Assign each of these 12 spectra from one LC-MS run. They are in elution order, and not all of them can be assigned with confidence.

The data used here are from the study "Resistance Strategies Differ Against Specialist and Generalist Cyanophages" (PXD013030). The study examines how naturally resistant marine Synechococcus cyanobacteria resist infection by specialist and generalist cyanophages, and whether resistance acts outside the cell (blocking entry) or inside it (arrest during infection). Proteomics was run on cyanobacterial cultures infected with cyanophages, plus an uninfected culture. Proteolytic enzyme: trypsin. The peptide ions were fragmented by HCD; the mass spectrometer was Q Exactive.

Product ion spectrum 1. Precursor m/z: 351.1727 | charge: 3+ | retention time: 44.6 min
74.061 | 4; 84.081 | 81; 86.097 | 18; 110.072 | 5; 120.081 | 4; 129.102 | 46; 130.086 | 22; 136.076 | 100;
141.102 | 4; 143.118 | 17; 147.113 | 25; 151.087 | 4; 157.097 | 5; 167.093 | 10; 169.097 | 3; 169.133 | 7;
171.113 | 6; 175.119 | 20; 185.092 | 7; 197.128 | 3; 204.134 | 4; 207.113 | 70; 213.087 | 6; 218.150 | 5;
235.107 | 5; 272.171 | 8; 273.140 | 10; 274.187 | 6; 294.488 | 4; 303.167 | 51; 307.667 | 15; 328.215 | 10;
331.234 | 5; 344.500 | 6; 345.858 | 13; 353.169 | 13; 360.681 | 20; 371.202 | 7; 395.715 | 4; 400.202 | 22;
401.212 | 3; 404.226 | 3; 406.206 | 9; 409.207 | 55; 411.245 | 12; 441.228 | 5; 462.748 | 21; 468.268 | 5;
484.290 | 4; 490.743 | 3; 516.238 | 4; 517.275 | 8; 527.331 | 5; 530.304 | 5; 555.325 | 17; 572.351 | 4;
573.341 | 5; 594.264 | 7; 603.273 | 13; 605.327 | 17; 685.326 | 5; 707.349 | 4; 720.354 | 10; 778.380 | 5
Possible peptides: {"AYPDH(cam)HVR": "50%", "AYPDHH(cam)VR": "20%", "other": "30%"}
These differ only in where the modification sits.
Identified fragments, assuming the first:
- y1+ +R, 175.119
- y2+ +V, 274.187
- y3+ +H, 411.245
- y4+ +H(cam), 605.327
- y4++, 303.167
- y5+ +D, 720.354
- y5++, 360.681
- y6++ +P, 409.207
- y6+++, 273.140
- y7++ +Y, 490.743
- b2+ +AY, 235.107
- y6-H2O++, 400.202
- a2+, 207.113
- int(PD-CO), 185.092
- int(PD), 213.087
- imm H, 110.072
- imm Y, 136.076

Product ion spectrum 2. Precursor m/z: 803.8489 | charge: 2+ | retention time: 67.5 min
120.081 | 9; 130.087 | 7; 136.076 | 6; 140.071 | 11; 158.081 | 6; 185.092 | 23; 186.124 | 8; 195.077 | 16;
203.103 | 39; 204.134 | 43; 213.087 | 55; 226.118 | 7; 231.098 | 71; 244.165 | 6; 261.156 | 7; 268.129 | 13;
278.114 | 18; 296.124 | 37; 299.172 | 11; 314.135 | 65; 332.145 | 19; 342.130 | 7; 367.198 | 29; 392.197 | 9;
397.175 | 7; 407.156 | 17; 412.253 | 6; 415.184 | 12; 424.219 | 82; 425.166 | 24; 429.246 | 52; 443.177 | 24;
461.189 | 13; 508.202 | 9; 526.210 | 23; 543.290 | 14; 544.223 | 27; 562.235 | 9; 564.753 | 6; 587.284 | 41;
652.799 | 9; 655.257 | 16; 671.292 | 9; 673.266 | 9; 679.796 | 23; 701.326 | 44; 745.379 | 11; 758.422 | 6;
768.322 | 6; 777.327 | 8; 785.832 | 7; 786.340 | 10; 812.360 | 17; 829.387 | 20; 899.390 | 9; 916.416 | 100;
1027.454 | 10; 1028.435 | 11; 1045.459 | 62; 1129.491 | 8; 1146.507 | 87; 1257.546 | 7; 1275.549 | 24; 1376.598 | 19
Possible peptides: no reliable match

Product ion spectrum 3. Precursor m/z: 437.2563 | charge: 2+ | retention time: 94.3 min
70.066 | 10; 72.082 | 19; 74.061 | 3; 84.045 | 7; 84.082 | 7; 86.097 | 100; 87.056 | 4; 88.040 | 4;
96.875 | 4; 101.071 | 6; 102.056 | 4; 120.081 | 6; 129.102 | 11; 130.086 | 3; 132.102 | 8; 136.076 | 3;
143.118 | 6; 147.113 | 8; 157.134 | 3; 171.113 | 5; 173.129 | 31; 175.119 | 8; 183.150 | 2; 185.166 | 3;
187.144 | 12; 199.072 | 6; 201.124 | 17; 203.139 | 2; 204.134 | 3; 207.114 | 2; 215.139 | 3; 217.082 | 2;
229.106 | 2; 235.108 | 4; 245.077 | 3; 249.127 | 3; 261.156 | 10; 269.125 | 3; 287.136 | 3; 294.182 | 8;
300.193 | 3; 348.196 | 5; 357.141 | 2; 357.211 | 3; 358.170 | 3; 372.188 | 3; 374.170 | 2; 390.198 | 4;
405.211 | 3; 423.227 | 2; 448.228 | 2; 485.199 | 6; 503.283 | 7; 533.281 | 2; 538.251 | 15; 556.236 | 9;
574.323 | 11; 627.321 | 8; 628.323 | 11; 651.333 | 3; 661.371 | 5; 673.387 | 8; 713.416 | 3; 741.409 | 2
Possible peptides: {"SLVALE(cam)GK": "70%", "other": "30%"}
Identified fragments:
- y1+ +K, 147.113
- y2+ +G, 204.134
- y3+ +E(cam), 390.198
- y4+ +L, 503.283
- y5+ +A, 574.323
- y6+ +V, 673.387
- b2+ +SL, 201.124
- b3+ +V, 300.193
- y1-H2O+, 129.102
- y1-NH3+, 130.086
- y3-H2O+, 372.188
- a2+, 173.129
- int(VA-CO), 143.118
- int(VA), 171.113
- imm V, 72.082
- imm K-NH3, 84.082
- imm L/I, 86.097

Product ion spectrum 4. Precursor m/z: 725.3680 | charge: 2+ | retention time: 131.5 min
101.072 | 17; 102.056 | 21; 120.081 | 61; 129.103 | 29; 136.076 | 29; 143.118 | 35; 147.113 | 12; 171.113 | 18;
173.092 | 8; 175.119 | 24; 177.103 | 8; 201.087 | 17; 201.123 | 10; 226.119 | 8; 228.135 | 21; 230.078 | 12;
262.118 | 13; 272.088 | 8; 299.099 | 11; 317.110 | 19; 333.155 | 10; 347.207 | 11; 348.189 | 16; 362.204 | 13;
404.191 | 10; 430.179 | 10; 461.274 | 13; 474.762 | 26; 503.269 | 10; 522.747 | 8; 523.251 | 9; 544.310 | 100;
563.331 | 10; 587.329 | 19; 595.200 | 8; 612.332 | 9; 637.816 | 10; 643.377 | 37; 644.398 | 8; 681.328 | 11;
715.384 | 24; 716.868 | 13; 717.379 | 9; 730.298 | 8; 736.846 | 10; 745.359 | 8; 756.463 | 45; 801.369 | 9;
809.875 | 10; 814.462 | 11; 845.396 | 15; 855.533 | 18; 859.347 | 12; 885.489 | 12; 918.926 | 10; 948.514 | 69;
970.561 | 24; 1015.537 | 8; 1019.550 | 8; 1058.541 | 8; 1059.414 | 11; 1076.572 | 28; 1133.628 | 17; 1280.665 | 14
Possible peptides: {"NN(deam)SYDVIVPVSGGK": "60%", "N(deam)NSYDVIVPVSGGK": "40%"}
These differ only in where the modification sits.
Identified fragments, assuming the first:
- y1+ +K, 147.113
- y4+ +SGG, 348.189
- y6+ +PV, 544.310
- y7+ +V, 643.377
- y8+ +I, 756.463
- y9+ +V, 855.533
- y10+ +D, 970.561
- y11+ +Y, 1133.628
- b2+ +NN(deam), 230.078
- b3+ +S, 317.110
- b5+ +YD, 595.200
- y1-H2O+, 129.103
- b3-H2O+, 299.099
- imm Y, 136.076

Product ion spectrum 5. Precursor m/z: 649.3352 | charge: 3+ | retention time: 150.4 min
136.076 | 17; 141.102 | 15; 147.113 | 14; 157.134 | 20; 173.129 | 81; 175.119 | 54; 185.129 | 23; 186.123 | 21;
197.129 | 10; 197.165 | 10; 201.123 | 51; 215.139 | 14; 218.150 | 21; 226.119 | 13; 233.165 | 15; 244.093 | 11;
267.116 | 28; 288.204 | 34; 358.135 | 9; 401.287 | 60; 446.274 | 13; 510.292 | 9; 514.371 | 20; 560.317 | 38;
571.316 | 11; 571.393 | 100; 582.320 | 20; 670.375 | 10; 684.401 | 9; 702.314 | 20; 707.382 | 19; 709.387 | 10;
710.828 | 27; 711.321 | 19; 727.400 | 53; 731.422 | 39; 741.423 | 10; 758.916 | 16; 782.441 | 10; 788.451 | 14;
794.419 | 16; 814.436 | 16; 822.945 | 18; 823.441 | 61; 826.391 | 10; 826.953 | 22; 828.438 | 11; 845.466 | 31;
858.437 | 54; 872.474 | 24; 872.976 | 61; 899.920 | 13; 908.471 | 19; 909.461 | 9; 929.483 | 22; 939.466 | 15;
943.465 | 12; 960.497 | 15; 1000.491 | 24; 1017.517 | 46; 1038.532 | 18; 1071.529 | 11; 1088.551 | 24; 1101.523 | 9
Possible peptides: {"(cam)-KLLEEGMAGDNC(cam)GLLLR": "55%", "K(cam)LLEEGMAGDNC(cam)GLLLR": "15%", "other": "30%"}
These differ only in where the modification sits.
Identified fragments, assuming the first:
- y1+ +R, 175.119
- y2+ +L, 288.204
- y3+ +L, 401.287
- y4+ +L, 514.371
- y5+ +G, 571.393
- y6+ +C(cam), 731.422
- y7+ +N, 845.466
- y8+ +D, 960.497
- y9+ +G, 1017.517
- y10+ +A, 1088.551
- b1+ +(cam)-K, 186.123
- b5+, 670.375
- b6+ +G, 727.400
- b7+ +M, 858.437
- b8+ +A, 929.483
- b10+ +GD, 1101.523
- y7-NH3+, 828.438
- y8-NH3+, 943.465
- y9-NH3+, 1000.491
- y10-NH3+, 1071.529
- b2-H2O++, 141.102
- b6-H2O+, 709.387
- int(AGD), 244.093
- int(AGDN), 358.135

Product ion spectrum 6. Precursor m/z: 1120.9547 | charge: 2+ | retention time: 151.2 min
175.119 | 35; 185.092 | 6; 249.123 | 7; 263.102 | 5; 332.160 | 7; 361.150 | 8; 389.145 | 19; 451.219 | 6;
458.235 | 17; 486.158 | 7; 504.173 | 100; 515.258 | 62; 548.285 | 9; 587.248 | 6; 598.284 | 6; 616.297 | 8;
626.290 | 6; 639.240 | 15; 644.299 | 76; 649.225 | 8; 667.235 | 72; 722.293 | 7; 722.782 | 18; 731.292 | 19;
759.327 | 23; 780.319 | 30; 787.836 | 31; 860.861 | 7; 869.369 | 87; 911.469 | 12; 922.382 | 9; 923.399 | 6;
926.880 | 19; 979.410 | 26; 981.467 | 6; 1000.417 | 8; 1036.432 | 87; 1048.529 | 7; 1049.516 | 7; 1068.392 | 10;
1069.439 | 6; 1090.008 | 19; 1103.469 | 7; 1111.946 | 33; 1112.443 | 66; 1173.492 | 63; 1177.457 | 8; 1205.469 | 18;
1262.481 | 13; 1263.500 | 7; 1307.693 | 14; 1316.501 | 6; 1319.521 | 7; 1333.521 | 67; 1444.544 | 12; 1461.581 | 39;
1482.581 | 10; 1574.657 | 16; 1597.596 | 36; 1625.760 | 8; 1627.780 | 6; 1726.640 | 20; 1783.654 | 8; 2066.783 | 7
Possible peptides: {"SN(-nh3)GFDYLQC(cam)HGGYDEGPGER": "70%", "other": "30%"}
Identified fragments:
- y1+ +R, 175.119
- y4+ +PGE, 458.235
- y5+ +G, 515.258
- y6+ +E, 644.299
- y7+ +D, 759.327
- y8+ +Y, 922.382
- y9+ +G, 979.410
- y10+ +G, 1036.432
- y11+ +H, 1173.492
- y11++, 587.248
- y12+ +C(cam), 1333.521
- y13+ +Q, 1461.581
- y13++, 731.292
- y14+ +L, 1574.657
- y14++, 787.836
- y15++ +Y, 869.369
- y16++ +D, 926.880
- y17++ +F, 1000.417
- b4+, 389.145
- b5+ +D, 504.173
- b6+ +Y, 667.235
- b7+ +L, 780.319
- b10+ +QC(cam)H, 1205.469
- b11+ +G, 1262.481
- b12+ +G, 1319.521
- b13+ +Y, 1482.581
- b14+ +D, 1597.596
- b15+ +E, 1726.640
- b16+ +G, 1783.654
- b19+ +PGE, 2066.783
- y6-H2O+, 626.290
- y12-NH3+, 1316.501
- y13-NH3+, 1444.544
- y13-H2O++, 722.293
- y13-NH3++, 722.782
- y15-NH3++, 860.861
- b5-H2O+, 486.158
- b6-H2O+, 649.225
- a4+, 361.150
- a6+, 639.240
- parent-H2O++, 1111.946
- parent-NH3++, 1112.443
- int(FD), 263.102

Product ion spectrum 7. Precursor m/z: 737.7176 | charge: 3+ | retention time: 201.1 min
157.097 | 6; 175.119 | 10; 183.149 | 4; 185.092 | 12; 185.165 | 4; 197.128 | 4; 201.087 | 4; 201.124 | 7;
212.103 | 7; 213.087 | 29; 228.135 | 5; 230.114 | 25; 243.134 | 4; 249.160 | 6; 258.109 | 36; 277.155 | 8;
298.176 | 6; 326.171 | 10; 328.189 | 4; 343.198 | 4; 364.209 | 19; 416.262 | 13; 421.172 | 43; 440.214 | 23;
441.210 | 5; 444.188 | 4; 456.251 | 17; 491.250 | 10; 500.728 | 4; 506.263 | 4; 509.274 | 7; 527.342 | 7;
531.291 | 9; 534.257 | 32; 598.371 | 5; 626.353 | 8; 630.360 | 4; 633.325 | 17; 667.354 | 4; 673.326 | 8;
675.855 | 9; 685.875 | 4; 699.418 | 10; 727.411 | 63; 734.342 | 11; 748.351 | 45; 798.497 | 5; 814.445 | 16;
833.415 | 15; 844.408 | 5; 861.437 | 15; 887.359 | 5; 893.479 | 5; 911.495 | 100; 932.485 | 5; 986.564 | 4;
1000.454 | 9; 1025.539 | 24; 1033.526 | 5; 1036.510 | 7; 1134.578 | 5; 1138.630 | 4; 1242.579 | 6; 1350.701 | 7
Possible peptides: {"(cam)-AEYLVDLPDINPSPVDLQR": "75%", "other": "25%"}
Identified fragments:
- y1+ +R, 175.119
- y3+ +LQ, 416.262
- y4+ +D, 531.291
- y5+ +V, 630.360
- y6+ +P, 727.411
- y6++, 364.209
- y7+ +S, 814.445
- y8+ +P, 911.495
- y8++, 456.251
- y9+ +N, 1025.539
- y10+ +I, 1138.630
- y12+ +PD, 1350.701
- y12++, 675.855
- b2+ +(cam)-AE, 258.109
- b3+ +Y, 421.172
- b4+ +L, 534.257
- b5+ +V, 633.325
- b6+ +D, 748.351
- b7+ +L, 861.437
- y8-H2O+, 893.479
- y18-NH3++, 1033.526
- a2+, 230.114
- a4+, 506.263
- int(PS-CO), 157.097
- int(PS), 185.092
- int(PV), 197.128
- int(NP), 212.103
- int(PD), 213.087
- int(IN), 228.135
- int(YL-CO), 249.160
- int(YL), 277.155
- int(DLP), 326.171
- int(LVD), 328.189
- int(PDIN), 440.214
- int(YLVD), 491.250

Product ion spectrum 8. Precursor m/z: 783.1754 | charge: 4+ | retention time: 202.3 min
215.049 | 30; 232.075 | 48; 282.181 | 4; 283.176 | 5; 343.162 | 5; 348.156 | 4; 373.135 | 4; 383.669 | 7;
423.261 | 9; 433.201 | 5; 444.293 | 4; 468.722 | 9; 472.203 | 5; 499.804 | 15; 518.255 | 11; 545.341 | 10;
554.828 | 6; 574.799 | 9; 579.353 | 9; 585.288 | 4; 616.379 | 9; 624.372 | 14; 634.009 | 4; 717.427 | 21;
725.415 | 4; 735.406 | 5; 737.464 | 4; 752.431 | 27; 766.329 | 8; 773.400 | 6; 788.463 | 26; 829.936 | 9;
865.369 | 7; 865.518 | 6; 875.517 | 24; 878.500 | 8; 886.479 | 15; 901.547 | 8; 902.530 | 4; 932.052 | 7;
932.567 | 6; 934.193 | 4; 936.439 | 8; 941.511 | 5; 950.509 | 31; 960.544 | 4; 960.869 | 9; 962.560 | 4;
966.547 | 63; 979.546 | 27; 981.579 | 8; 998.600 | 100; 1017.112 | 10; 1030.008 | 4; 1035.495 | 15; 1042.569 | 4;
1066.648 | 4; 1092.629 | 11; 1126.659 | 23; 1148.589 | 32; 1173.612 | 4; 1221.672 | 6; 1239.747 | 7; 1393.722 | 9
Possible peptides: {"AC(cam)PSC(cam)GGLGHVAVLPGKDLLQPLATATGLVR picked at isotope +1": "99%"}
Identified fragments:
- y4+, 444.293
- y5+ +T, 545.341
- y6+ +A, 616.379
- y7+ +T, 717.427
- y8+ +A, 788.463
- y9+ +L, 901.547
- y10+ +P, 998.600
- y10++, 499.804
- y11+ +Q, 1126.659
- y12+ +L, 1239.747
- y17++, 875.517
- y18++ +L, 932.052
- y20++ +AV, 1017.112
- y21++ +V, 1066.648
- y28+++, 934.193
- y29+++ +P, 966.547
- b2+ +AC(cam), 232.075
- y11-H2O++, 554.828
- int(PLA), 282.181
- int(PGK), 283.176
- int(PGKDLL), 624.372

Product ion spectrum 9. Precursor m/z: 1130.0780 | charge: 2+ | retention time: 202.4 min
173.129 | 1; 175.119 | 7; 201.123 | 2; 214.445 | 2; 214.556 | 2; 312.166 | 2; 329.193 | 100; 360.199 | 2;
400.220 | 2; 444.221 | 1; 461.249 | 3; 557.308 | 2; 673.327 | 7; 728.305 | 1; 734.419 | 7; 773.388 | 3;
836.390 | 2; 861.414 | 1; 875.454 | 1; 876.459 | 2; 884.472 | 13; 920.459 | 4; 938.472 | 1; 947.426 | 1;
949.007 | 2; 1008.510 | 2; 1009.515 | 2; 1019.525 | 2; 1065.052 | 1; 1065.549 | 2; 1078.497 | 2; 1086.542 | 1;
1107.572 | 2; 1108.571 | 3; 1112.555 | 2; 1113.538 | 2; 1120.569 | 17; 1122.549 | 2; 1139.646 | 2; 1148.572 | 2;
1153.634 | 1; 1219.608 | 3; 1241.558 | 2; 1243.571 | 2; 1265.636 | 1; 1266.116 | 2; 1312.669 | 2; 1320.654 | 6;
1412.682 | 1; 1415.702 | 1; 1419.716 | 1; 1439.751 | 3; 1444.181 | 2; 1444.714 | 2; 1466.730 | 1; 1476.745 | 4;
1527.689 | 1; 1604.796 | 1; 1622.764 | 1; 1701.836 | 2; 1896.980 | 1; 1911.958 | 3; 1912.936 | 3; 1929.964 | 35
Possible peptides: {"EVFDQGDRVQALITELDPGR picked at isotope +1": "90%"}
Identified fragments:
- y1+ +R, 175.119
- y3+ +PG, 329.193
- y4+ +D, 444.221
- y5+ +L, 557.308
- y13++, 734.419
- y16++ +QGD, 884.472
- y19++ +VFD, 1065.052
- b8+, 947.426
- b15+, 1701.836
- b17+ +LD, 1929.964
- y3-NH3+, 312.166
- b17-H2O+, 1911.958
- b17-NH3+, 1912.936
- a2+, 201.123
- parent-H2O++, 1120.569
- y19++ M+1, 1065.549

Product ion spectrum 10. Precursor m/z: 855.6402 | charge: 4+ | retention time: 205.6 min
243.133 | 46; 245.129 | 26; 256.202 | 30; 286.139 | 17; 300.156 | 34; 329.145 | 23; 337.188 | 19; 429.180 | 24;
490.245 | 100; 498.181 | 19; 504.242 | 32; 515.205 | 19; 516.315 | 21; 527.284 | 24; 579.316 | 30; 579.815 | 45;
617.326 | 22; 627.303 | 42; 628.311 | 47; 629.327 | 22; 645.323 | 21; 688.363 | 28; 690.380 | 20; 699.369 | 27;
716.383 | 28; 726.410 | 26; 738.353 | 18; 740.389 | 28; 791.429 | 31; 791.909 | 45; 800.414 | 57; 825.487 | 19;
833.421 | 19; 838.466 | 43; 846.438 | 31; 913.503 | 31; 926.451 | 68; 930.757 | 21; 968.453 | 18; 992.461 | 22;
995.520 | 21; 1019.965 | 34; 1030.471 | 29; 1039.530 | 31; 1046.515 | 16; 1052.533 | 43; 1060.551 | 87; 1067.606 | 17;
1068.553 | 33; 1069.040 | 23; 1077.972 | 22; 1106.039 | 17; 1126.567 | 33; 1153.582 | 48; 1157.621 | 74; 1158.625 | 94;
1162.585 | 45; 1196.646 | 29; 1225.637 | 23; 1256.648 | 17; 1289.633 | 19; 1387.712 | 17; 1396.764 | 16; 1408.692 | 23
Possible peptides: {"DNVDALVDYMKDPTSYDGEYSIADLHPSMR picked at isotope +2": "90%"}
Identified fragments:
- y4+, 490.245
- y5+ +H, 627.303
- y6+ +L, 740.389
- y8+ +AD, 926.451
- y9+ +I, 1039.530
- y10+ +S, 1126.567
- y11+ +Y, 1289.633
- y11++, 645.323
- y13++ +GE, 738.353
- y18++, 1019.965
- y24+++, 930.757
- y25+++ +L, 968.453
- y27+++ +DA, 1030.471
- b3+ +DNV, 329.145
- b5+ +DA, 515.205
- b5-NH3+, 498.181
- int(VDA), 286.139
- int(DAL), 300.156
- y5+ M+1, 628.311

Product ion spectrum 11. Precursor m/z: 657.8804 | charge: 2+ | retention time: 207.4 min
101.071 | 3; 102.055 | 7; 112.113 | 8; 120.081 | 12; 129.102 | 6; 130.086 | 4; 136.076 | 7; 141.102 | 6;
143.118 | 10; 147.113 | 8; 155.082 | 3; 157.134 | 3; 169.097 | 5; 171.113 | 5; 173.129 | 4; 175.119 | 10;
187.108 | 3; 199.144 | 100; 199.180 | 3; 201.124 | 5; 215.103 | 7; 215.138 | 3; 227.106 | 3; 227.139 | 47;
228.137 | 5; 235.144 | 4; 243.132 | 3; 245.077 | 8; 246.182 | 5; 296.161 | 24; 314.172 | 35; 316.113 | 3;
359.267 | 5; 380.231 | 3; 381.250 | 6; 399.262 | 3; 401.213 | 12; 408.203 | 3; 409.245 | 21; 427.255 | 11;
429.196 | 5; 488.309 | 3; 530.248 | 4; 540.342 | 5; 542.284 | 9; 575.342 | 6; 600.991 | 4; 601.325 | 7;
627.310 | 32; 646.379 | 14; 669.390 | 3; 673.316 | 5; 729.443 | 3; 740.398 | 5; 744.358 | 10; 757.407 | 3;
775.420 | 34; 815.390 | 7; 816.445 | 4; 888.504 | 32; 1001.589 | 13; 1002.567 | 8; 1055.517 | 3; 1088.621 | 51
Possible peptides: {"(+26)-SLSLLEASELVK": "75%", "other": "25%"}
Identified fragments:
- y1+ +K, 147.113
- y2+ +V, 246.182
- y3+ +L, 359.267
- y4+ +E, 488.309
- y5+ +S, 575.342
- y6+ +A, 646.379
- y7+ +E, 775.420
- y8+ +L, 888.504
- y9+ +L, 1001.589
- y10+ +S, 1088.621
- b2+ +(+26)-SL, 227.139
- b3+ +S, 314.172
- b4+ +L, 427.255
- b5+ +L, 540.342
- y1-H2O+, 129.102
- y1-NH3+, 130.086
- y7-H2O+, 757.407
- b3-H2O+, 296.161
- b4-H2O+, 409.245
- a2+, 199.144
- a4+, 399.262
- int(LS-CO), 173.129
- int(LS), 201.124
- int(LE-CO), 215.138
- int(LE), 243.132
- imm E, 102.055

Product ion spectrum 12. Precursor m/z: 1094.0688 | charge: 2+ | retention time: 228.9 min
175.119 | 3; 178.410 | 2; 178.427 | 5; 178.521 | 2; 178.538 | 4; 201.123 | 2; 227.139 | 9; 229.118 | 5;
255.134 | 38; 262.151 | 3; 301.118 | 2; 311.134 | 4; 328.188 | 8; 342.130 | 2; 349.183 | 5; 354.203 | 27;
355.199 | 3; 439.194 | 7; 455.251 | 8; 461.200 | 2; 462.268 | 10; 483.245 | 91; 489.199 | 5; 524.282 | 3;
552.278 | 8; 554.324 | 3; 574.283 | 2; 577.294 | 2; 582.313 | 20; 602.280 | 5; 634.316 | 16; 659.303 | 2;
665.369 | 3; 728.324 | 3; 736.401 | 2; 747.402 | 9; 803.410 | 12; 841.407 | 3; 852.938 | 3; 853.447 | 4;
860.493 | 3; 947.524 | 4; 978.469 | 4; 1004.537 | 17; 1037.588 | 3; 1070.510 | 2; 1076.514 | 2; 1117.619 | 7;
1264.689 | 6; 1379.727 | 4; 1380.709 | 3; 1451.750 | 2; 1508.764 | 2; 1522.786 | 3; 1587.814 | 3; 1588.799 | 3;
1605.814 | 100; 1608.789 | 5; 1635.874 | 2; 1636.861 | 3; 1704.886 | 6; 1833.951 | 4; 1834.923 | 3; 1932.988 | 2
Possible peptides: {"(+26)-VEVEVPEDFLGSIIGDLSSR": "90%"}
Identified fragments:
- y1+ +R, 175.119
- y2+ +S, 262.151
- y3+ +S, 349.183
- y4+ +L, 462.268
- y5+ +D, 577.294
- y6+ +G, 634.316
- y7+ +I, 747.402
- y9+ +SI, 947.524
- y10+ +G, 1004.537
- y11+ +L, 1117.619
- y12+ +F, 1264.689
- y13+ +D, 1379.727
- y14+ +E, 1508.764
- y15+ +P, 1605.814
- y15++, 803.410
- y16+ +V, 1704.886
- y16++, 852.938
- y18+ +VE, 1932.988
- b2+ +(+26)-VE, 255.134
- b3+ +V, 354.203
- b4+ +E, 483.245
- b5+ +V, 582.313
- b9+, 1070.510
- y15-H2O+, 1587.814
- y15-NH3+, 1588.799
- a2+, 227.139
- a4+, 455.251
- int(SI), 201.123
- int(EV), 229.118
- int(VEV), 328.188
- int(PED), 342.130
- int(PEDF), 489.199
- int(PEDFL), 602.280
- int(PEDFLG), 659.303
- y16++ M+1, 853.447